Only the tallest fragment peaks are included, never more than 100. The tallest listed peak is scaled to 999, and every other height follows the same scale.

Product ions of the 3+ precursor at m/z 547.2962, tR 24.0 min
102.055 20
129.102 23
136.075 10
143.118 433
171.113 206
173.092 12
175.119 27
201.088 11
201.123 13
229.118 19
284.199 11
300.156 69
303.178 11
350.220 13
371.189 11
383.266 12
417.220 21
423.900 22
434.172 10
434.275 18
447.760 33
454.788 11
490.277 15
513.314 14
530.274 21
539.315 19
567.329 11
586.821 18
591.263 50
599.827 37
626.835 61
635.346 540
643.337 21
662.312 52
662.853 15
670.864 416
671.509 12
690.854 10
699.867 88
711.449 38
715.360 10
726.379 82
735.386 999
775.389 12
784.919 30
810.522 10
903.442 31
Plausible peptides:
1. AVEAPLRQLAC(+71.04)NAGR (90%)
Calculated monoisotopic mass: 1638.8624 Da; Cleavages seen: 13 of 14; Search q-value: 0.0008
Fragment annotation:
102.055 imm E
143.118 a2
171.113 b2
173.092 internal EA-CO
175.119 y1
201.088 internal EA
201.123 internal VE-CO
229.118 internal VE
300.156 b3
303.178 y3
371.189 b4
417.220 y4
530.274 y9²⁺
586.821 y10²⁺
591.263 y5
626.835 y11-NH3²⁺
635.346 y11²⁺
662.312 y6
670.864 y12²⁺
726.379 y13-H2O²⁺
735.386 y13²⁺
775.389 y7
784.919 y14²⁺
903.442 y8

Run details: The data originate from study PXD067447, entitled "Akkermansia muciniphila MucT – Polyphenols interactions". Organism: Akkermansia muciniphila ATCC BAA-835. Cleaved with trypsin. MS/MS on Orbitrap Exploris 480, fragmentation by HCD.